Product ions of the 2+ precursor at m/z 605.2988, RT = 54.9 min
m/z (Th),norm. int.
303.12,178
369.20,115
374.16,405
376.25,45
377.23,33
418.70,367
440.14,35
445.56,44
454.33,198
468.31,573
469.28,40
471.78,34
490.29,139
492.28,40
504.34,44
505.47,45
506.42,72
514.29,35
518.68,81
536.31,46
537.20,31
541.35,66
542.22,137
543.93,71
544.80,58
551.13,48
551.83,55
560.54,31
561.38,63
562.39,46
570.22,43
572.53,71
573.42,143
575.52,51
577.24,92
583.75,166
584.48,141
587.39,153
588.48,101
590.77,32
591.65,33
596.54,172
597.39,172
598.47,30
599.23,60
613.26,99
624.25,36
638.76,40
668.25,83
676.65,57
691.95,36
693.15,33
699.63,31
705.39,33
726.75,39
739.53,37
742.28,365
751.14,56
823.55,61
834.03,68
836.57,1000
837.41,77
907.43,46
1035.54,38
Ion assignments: y4 468.31, y5 597.39, y6 668.25, y8 836.57, y8++ 418.70, y9 907.43, y9++ 454.33, y10++ 518.68, b2 303.12, b3 374.16, b5 542.22, b6 613.26, b7 742.28, b10 1035.54, a5 514.29, prec-H2O++ 596.54, y4 iso1 469.28, y5 iso1 598.47, y8 iso1 837.41
Match: [+42.0106]-MEAPAAEPPVR
Est. probability: 99%
Other contenders: none
Modifications: acetylation on the N-terminus; Precursor mass error: -2.4 ppm; Intensity explained: 60%; Bonds covered: 7 of 10; From protein: Microtubule cross-linking factor 2 (MTCL2, O94964); Residues: 1-11; Precursor neutral mass: 1208.583 Da; Order not fixed by the main ion series: P4-A5, P8-V10

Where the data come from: Sample species: Homo sapiens. Conditions of this sample: fraction: 2. Enzymatic digestion was performed using trypsin. Fragmentation by CID; spectra measured on Orbitrap Fusion Lumos. Fragment tolerance: 0.5 m/z.